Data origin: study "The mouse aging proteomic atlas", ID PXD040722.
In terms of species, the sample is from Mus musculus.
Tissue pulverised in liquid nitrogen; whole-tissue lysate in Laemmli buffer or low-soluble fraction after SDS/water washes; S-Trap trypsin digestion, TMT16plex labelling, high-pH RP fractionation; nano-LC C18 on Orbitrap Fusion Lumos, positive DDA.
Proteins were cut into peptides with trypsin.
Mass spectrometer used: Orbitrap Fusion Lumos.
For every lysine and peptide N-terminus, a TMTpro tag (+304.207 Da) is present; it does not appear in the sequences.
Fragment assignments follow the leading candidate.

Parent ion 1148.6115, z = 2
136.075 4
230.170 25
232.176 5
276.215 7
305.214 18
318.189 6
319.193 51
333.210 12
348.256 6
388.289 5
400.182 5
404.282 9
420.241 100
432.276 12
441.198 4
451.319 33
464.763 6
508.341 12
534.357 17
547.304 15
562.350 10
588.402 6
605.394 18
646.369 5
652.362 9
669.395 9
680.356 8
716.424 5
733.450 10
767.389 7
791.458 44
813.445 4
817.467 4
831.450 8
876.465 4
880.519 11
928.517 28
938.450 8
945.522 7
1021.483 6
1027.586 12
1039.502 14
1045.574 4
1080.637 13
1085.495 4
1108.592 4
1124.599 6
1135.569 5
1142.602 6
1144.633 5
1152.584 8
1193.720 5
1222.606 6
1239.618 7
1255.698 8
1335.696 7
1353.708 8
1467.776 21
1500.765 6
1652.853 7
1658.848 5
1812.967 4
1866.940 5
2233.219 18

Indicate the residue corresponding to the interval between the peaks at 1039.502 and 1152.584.
The residue mass of leucine or isoleucine (L/I) is 113.084, which matches the gap of 113.082.

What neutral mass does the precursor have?
First m/z − 1.00728, then × 2: 2295.208 Da.

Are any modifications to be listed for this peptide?
Yes, this peptide has oxidation on M14.

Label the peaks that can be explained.
- 451.32: y_1 +K
- 669.40: y_3 +AM[+15.9949]
- 1144.63: y_7
- 420.24: b_1 +D
- 680.36: b_3 +PY
- 767.39: b_4 +S
- 938.45: b_6 +GN
- 1039.50: b_7 +T
- 1152.58: b_8 +I
- 1239.62: b_9 +S
- 534.36: y_2-CH4SO
- 605.39: y_3-CH4SO
- 733.45: y_4-CH4SO
- 880.52: y_5-CH4SO
- 1080.64: y_7-CH4SO
- 1193.72: y_8-CH4SO
- 1021.48: b_7-H2O
- 652.36: a_3
- 136.08: imm. Y
- 305.21: intact tag

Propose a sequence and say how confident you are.
1. DPYSGNTISLFQAM[+15.9949]K (confident, 99%)

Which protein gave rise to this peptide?
Plectin (Plec, Q9QXS1), residues 3582 to 3596.

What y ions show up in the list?
y1, y3 and y7.

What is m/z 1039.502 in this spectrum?
You are looking at b_7 at m/z 1039.502, which corresponds to the first 7 residues (DPYSGNT), charge 1+.

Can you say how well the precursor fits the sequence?
Calc. m/z 1148.6106, error +0.8 ppm.